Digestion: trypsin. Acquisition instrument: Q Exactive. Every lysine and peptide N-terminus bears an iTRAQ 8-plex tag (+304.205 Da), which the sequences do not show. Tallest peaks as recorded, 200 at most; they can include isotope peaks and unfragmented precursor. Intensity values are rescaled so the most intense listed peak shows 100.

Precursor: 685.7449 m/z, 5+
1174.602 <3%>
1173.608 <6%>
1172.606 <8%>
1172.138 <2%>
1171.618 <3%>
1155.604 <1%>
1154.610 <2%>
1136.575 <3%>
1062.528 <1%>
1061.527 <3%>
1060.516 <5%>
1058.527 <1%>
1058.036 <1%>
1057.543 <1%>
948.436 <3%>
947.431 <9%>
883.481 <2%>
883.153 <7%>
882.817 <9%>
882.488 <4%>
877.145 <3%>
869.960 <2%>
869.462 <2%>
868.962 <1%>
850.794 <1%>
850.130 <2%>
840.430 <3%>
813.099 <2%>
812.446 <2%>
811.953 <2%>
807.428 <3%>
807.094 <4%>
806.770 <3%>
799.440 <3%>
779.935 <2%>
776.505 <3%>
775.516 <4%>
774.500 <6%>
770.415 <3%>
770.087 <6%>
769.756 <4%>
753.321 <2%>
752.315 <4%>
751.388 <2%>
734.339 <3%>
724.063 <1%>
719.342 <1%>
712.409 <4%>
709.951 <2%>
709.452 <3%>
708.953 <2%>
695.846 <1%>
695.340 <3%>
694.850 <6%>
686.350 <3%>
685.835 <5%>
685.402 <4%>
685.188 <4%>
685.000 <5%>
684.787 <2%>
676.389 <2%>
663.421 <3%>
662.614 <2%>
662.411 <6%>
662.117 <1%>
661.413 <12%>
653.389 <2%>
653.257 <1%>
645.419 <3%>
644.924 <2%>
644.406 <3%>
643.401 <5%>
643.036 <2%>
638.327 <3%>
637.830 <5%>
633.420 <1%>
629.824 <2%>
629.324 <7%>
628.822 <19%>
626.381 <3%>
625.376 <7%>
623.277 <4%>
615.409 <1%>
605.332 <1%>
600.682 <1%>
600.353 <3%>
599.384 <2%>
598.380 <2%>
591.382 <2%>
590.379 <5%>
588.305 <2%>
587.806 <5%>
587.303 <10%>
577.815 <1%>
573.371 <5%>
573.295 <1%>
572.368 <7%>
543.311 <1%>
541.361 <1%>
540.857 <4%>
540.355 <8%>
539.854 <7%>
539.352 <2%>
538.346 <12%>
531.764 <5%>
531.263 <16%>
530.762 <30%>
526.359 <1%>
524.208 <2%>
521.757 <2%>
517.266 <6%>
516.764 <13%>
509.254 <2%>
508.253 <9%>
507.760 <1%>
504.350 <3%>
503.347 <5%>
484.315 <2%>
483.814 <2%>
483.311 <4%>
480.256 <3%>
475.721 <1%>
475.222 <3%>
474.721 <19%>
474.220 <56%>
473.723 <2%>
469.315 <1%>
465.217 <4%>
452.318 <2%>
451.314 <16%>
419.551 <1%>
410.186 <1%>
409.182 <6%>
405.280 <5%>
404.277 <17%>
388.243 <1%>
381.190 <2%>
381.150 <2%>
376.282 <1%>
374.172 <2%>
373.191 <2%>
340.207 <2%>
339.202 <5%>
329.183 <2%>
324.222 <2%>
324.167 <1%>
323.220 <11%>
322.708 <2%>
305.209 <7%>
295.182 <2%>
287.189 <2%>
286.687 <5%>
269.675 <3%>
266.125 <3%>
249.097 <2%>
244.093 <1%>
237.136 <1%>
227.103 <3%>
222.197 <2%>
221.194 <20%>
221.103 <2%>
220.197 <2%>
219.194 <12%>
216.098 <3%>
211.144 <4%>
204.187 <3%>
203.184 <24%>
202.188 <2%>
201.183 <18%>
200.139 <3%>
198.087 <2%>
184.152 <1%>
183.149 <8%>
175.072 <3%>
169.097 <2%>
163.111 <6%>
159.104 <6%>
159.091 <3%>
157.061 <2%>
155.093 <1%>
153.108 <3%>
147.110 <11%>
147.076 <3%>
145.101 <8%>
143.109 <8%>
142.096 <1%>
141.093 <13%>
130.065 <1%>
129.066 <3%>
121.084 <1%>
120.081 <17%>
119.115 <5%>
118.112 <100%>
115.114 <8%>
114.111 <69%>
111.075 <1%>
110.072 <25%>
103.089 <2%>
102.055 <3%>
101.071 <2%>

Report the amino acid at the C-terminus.
It is lysine (K).

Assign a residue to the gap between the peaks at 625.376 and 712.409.
The step is 87.033; serine (S) has residue mass 87.032 and matches it.

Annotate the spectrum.
451.314 y1, 538.346 y2, 269.675 y2 2+, 625.376 y3, 712.409 y4, 799.440 y5, 1172.606 y8, 840.430 y13 2+, 543.311 b2, 373.191 b4 2+, 947.431 b6, 474.220 b6 2+, 1060.516 b7, 530.762 b7 2+, 587.303 b8 2+, 637.830 b9 2+, 694.850 b10 2+, 751.388 b11 2+, 1057.543 y7-H2O, 465.217 b6-H2O 2+, 521.757 b7-H2O 2+, 628.822 b9-H2O 2+, 324.167 int. SHV, 409.182 int. PSSH, 102.055 Imm-E, 110.072 Imm-H, 305.209 intact tag, 114.111 tag reporter, 115.114 tag reporter, 118.112 tag reporter, 119.115 tag reporter, 111.075 Imm-H 13C, 410.186 int. PSSH 13C, 452.318 y1 13C, 474.721 b6 2+ 13C, 475.222 b6 2+ 13C2, 475.721 b6 2+ 13C3, 531.263 b7 2+ 13C, 531.764 b7 2+ 13C2, 539.352 y2 13C, 587.806 b8 2+ 13C, 588.305 b8 2+ 13C2, 626.381 y3 13C, 629.324 b9-H2O 2+ 13C, 629.824 b9-H2O 2+ 13C2, 638.327 b9 2+ 13C, 948.436 b6 13C, 1061.527 b7 13C, 1062.528 b7 13C2, 1173.608 y8 13C, 1174.602 y8 13C2

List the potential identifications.
THSDSDILTNIEDPSSHVPEFSSSSK
P(correct): 0.99

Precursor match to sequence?
Compared with the calculated m/z (685.7451), the error amounts to -0.3 ppm.